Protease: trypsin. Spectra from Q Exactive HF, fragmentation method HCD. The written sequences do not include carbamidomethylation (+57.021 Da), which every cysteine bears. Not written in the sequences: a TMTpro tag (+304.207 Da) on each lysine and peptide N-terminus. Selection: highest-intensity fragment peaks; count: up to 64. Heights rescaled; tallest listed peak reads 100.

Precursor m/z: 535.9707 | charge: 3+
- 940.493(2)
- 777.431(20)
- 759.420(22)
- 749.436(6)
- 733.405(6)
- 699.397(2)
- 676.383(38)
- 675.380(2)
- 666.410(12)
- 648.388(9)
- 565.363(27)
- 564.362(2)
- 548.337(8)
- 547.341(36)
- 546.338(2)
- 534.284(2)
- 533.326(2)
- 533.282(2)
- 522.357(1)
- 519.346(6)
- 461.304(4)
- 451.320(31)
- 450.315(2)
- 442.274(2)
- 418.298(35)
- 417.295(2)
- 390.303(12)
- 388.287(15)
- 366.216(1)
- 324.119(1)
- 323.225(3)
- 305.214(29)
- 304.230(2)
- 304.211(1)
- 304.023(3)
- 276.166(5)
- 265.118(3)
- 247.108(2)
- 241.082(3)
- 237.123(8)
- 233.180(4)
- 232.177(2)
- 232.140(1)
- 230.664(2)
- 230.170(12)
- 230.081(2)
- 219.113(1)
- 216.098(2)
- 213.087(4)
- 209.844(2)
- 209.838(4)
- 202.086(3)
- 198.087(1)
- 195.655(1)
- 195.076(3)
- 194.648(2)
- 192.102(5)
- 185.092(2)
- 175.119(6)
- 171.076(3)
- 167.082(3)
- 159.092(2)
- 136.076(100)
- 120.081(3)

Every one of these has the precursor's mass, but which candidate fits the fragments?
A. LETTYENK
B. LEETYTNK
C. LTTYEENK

B, sequence LEETYTNK. Match counts for b and y ions: 6 for A, 8 for B and 4 for C.

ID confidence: confident, 99%
Matched peaks: 451.320 (y(1)); 565.363 (y(2)); 666.410 (y(3)); 418.298 (b(1)); 547.341 (b(2)); 676.383 (b(3)); 777.431 (b(4)); 940.493 (b(5)); 548.337 (y(2)-17); 759.420 (b(4)-18); 390.303 (a(1)); 519.346 (a(2)); 648.388 (a(3)); 749.436 (a(4)); 198.087 (int(TN-18)); 216.098 (int(TN)); 237.123 (int(TY-28)); 247.108 (int(TY-18)); 265.118 (int(TY)); 136.076 (immonium Y); 305.214 (whole tag)